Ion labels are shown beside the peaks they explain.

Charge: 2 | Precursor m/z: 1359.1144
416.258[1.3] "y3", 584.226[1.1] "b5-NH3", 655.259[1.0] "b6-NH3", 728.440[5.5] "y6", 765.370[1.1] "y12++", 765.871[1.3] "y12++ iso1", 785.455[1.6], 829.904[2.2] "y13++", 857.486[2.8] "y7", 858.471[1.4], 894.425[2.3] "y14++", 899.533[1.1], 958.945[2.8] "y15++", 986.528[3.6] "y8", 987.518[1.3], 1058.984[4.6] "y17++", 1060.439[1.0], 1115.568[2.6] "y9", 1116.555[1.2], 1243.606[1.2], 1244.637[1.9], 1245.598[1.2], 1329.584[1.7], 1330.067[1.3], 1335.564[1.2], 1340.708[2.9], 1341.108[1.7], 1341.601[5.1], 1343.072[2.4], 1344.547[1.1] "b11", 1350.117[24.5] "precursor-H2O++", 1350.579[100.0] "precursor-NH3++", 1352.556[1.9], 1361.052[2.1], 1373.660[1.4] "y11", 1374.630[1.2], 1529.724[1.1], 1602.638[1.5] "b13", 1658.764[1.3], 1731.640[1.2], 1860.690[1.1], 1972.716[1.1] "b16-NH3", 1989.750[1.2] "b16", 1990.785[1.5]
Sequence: QSQQEAEEEEREEEEEAQIIQR
P(correct): 99%
Mods: none
Monoisotopic mass: 2716.2060 Da
Mass error: +3.0 ppm
Intensity explained: 81%
Source protein: Something about silencing protein 10 (UTP3, Q9NQZ2)
Protein's organism: Homo sapiens
Precursor neutral mass: 2716.214 Da
Order taken from the database: Q1-E5, A6-E7, A17-I19, I20-R22

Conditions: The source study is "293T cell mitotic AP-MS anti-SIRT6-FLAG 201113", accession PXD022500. Biological source: Homo sapiens. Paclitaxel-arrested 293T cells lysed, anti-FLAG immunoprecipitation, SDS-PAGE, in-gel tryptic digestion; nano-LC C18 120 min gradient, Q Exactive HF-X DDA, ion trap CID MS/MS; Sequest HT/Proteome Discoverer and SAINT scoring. Conditions of this sample: strain: HEK293T; material: cells; treatment: paclitaxel (mitotic arrest); time: mitosis; medium: DMEM with 10% fetal bovine serum; extract: anti-FLAG immunoprecipitation, in-gel digest. Cleavage enzyme: trypsin. Precursor fragmentation: HCD.